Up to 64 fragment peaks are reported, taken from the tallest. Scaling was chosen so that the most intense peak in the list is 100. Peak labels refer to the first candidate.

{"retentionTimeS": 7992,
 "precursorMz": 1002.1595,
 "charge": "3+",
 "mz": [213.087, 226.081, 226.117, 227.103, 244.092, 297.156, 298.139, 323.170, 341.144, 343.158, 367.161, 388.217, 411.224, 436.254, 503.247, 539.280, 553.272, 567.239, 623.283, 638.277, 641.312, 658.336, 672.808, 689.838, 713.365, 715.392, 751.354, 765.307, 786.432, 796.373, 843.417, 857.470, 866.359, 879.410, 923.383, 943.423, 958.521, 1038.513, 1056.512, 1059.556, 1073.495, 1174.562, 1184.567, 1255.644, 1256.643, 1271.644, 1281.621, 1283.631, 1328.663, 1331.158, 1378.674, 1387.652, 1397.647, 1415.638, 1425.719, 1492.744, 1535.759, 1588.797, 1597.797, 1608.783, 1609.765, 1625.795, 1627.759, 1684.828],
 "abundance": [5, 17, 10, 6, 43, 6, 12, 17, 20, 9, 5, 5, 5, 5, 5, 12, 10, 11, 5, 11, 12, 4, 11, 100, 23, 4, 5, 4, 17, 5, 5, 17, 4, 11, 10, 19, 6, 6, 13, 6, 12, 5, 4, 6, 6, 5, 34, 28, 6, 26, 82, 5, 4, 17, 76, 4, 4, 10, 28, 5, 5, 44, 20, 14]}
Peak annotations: nothing assigned
Sequences that fit: unidentified
Seems to contain ions of: ENVPENSRPATGYPLPPQIFNESQYR [z=3] - 244.092 (b2), 343.158 (b3), 553.272 (y4), 943.423 (y7), 1056.512 (y8), 1184.567 (y9), 1281.621 (y10), 1378.674 (y11), 1625.795 (b15)

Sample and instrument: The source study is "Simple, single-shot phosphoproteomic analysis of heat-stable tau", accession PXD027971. The study's record names Macaca mulatta and Rattus norvegicus. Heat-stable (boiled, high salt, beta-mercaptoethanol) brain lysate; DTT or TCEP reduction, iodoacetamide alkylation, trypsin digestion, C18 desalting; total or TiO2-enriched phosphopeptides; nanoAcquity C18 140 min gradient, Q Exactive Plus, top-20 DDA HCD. Recorded for this sample: material: dorsolateral prefrontal cortex; time: 15.5 years of age; age group: young; extract: heat-stable fraction, total lysate (unenriched). Proteolysis was carried out with trypsin.